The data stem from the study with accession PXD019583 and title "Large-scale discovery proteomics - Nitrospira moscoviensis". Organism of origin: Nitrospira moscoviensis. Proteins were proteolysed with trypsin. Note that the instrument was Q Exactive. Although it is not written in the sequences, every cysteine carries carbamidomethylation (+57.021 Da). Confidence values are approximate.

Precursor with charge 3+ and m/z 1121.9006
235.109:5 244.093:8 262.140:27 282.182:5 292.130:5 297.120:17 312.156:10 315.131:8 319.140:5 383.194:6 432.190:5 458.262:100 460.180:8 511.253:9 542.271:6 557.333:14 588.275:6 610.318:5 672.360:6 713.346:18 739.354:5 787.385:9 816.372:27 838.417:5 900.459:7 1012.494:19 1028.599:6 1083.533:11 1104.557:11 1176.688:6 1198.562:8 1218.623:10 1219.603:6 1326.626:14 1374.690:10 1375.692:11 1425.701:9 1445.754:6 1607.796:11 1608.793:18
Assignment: QGQYKPMPVADQVLSIYAGVNGFLDDVPVDK
Confidence: strong
Modifications: none
Chemical formula: C152H235N37O47S
Calculated monoisotopic mass: 3362.6857 Da
Error: -1.7 ppm
Share of listed intensity explained: 86%
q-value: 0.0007
Source protein: ATP synthase subunit alpha (atpA, A0A0K2G725)
Protein positions: 422-452
Observed mass: 3362.680 Da
Residues whose order the peaks leave open: Q1-I16, Y17-A18, G19-N21, G22-F23, P28-V29, D30-K31
Assigned peaks: 262.140 [y2]; 458.262 [y4]; 557.333 [y5]; 672.360 [y6]; 787.385 [y7]; 900.459 [y8]; 1104.557 [y10]; 1374.690 [y13]; 1608.793 [y15]; 297.120 [b3-NH3]; 460.180 [b4-NH3]; 588.275 [b5-NH3]; 816.372 [b7-NH3]; 1012.494 [b9-NH3]; 1083.533 [b10-NH3]; 542.271 [b10-NH3^2]; 1198.562 [b11-NH3]; 1326.626 [b12-NH3]; 1425.701 [b13-NH3]; 713.346 [b13-NH3^2]; 235.109 [internal YA]; 244.093 [internal DQ]; 292.130 [internal QY]; 312.156 [internal DVP]; 315.131 [internal ADQ]; 319.140 [internal NGF]; 383.194 [internal PVAD]; 511.253 [internal PVADQ]; 610.318 [internal PVADQV]; 1375.692 [y13 iso1]